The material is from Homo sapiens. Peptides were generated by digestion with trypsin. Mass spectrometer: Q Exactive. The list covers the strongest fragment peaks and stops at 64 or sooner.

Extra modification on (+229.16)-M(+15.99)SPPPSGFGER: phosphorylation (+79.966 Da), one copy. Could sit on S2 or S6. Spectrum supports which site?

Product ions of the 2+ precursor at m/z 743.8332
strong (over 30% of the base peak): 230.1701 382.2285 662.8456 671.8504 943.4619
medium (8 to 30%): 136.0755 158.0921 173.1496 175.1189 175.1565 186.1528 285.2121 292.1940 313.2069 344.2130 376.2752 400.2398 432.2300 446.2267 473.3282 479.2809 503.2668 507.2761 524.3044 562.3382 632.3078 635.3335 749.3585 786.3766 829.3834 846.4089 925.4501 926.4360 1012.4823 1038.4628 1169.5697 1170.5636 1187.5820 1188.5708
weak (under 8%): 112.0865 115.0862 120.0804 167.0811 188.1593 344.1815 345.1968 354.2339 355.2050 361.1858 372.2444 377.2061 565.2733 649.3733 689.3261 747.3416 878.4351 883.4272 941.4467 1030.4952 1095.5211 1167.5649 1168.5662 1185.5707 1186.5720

So it is S2: (+229.16)-M(+15.99)S(+79.97)PPPSGFGER. S2 fits y7 at 749.3585, y8 at 846.4089 and y9 at 943.4619; the alternative, S6, fails to.

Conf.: confident
Peak labels: 230.17 tag ion, 943.46 y9, 175.12 y1, 446.23 b2-H3PO4, 846.41 y8, 749.36 y7, 829.38 y8-NH3, 926.44 y9-NH3, 925.45 y9-H2O, 1012.48 y10-H3PO4, 158.09 y1-NH3, 565.27 y5, 120.08 imm F, 112.09 imm R-NH3, 361.19 y3, 377.21 b1